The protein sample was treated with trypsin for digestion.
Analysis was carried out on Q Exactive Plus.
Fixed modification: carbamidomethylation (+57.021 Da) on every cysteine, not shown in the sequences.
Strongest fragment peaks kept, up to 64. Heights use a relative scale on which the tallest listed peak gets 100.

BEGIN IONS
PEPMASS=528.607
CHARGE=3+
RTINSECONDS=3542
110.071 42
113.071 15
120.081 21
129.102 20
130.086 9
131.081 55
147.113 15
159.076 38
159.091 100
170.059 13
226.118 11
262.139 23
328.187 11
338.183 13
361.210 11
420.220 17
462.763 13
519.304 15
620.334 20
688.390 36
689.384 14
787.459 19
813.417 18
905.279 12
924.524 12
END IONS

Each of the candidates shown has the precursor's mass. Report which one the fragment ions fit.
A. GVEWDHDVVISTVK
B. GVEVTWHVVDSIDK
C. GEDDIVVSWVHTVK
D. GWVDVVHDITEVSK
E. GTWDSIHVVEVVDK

Best fit: E
A count of matched b and y ions gives 1 for A, 2 for B, 1 for C, 1 for D and 10 for E.

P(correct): 0.99
Fragment matches: 110.071 = imm(H); 129.102 = y1-H2O; 130.086 = y1-NH3; 131.081 = a2; 147.113 = y1; 159.076 = b2; 159.091 = imm(W); 262.139 = y2; 328.187 = VVE internal; 338.183 = SIH internal; 361.210 = y3; 462.763 = y8++; 519.304 = y9++; 620.334 = y11++; 688.390 = y6; 787.459 = y7; 924.524 = y8